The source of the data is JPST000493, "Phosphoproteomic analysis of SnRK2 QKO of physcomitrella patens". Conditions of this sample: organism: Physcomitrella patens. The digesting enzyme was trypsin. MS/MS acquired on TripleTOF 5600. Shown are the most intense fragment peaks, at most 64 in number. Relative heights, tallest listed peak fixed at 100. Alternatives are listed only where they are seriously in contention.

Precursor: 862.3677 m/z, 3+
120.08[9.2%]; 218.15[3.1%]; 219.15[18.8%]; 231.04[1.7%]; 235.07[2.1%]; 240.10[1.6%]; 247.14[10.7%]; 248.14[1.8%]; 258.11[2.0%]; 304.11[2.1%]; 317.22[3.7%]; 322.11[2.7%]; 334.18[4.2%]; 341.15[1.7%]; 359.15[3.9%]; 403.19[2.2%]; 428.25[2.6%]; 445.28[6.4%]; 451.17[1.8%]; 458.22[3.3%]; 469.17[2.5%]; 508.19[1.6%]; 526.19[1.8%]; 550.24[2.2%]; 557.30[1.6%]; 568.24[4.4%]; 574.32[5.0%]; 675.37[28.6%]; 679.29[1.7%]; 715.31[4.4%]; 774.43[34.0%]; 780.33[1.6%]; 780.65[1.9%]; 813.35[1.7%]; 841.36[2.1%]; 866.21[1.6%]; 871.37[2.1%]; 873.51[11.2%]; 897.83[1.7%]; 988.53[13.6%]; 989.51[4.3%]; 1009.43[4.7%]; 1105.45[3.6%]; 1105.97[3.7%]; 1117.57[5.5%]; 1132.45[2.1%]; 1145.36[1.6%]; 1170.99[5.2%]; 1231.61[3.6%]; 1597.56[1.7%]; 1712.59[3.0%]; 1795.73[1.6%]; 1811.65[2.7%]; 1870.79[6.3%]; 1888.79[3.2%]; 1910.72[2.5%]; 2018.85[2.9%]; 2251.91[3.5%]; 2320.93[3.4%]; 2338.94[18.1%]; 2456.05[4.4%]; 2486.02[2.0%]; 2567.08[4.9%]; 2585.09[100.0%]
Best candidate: VFSSM(ox)FGSSC(gsh)NEDVVTEQVAK
Confidence in the match: fairly high, 85%
Precursor error: +1.7 ppm; Bond coverage: 15 of 20; Observed mass: 2584.081 Da; Stretches of unproven order: S4-M5, G7-C10, A20-K21
Marked peaks:
120.08  immonium F
218.15  y2
219.15  a2
235.07  int(SM(ox))
240.10  int(EQ-H2O)
247.14  b2
258.11  int(EQ)
317.22  y3
334.18  b3
359.15  int(TEQ)
403.19  b4-H2O
428.25  y4-NH3
445.28  y4
458.22  int(VTEQ)
550.24  b5-H2O
557.30  y5-NH3
568.24  b5
574.32  y5
675.37  y6
715.31  b6
774.43  y7
841.36  b8-H2O
873.51  y8
988.53  y9
1009.43  y16^2+
1117.57  y10
1231.61  y11
1597.56  b12
1712.59  b13
1795.73  y14-H2O
1811.65  b14
1870.79  y15
1910.72  b15
2251.91  y18
2320.93  y19-H2O
2338.94  y19
2486.02  y20
2585.09  precursor